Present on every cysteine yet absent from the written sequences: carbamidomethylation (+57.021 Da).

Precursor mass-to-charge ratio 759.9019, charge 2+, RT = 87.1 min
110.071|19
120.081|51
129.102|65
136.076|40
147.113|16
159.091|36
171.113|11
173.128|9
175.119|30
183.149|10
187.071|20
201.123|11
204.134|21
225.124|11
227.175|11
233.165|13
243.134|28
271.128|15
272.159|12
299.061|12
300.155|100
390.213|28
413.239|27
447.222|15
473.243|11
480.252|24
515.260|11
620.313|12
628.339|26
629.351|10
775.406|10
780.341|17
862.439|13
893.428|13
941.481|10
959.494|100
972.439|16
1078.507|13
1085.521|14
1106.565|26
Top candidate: DAILFPSFIH(+15.99)SQK
Confidence in the match: speculative, 35%
Could also be: DALLFPSFIH(+15.99)SQK [speculative, 35%]
These differ only by I and L, which have the same mass.
Measured neutral mass: 1517.789 Da
Fragment assignments for the first candidate:
y1: 147.11
y4: 515.26
y5: 628.34
y6: 775.41
y7: 862.44
y8: 959.49
y8^2: 480.25
y9: 1106.57
b2: 187.07
b3: 300.16
b4: 413.24
y1-18: 129.10
y8-18: 941.48
a3: 272.16
internal IL: 227.18
imm(H): 110.07
imm(F): 120.08

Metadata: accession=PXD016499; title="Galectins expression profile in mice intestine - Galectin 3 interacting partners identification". The material is from Mus musculus. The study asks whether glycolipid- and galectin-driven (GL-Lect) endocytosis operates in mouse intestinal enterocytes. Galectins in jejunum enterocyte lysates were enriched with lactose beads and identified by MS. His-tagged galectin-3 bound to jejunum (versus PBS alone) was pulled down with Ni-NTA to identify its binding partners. Conditions of this sample: strain: C57BL/6; material: jejunum enterocytes. The proteins were cleaved with trypsin. Fragmentation = HCD.